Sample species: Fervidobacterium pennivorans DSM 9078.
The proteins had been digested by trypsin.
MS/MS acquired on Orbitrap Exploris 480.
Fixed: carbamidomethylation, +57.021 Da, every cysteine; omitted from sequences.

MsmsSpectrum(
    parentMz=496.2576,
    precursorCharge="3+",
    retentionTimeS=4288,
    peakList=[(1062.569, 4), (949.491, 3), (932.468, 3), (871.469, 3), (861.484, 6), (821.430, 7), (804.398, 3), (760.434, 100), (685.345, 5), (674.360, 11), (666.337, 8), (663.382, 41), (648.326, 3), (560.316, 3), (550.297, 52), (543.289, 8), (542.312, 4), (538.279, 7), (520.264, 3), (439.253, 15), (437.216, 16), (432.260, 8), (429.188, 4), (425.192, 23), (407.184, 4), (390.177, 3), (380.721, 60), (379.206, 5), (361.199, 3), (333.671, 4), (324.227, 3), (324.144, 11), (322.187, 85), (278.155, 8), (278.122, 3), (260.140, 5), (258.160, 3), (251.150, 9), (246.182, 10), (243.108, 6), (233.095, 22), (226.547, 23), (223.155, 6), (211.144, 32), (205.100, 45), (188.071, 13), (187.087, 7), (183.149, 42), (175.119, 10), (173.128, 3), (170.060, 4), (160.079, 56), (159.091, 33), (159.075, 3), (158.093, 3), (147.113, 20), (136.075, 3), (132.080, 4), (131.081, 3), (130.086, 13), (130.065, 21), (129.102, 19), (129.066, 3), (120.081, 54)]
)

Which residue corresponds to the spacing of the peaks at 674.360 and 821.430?
Gap of 147.070 observed, consistent with residue mass 147.068 for phenylalanine (F).

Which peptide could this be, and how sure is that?
TWHIQFNQWVK (0.99)

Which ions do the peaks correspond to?
120.08: imm F; 129.10: y1-H2O; 130.09: y1-NH3; 147.11: y1; 159.09: imm W; 246.18: y2; 260.14: a2; 333.67: b5++; 379.21: internal HIQ; 390.18: internal QFN; 407.18: b3-H2O; 425.19: b3; 429.19: internal NQW; 432.26: y3; 520.26: b4-H2O; 538.28: b4; 542.31: y4-H2O; 543.29: y4-NH3; 560.32: y4; 648.33: b5-H2O; 666.34: b5; 674.36: y5; 804.40: y6-NH3; 821.43: y6; 932.47: y7-NH3; 949.49: y7; 1062.57: y8

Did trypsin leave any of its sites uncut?
None present.

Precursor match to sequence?
The error is -0.5 ppm relative to the theoretical m/z of 496.2578.

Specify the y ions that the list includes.
y1, y2, y3, y4, y5, y6, y7 and y8.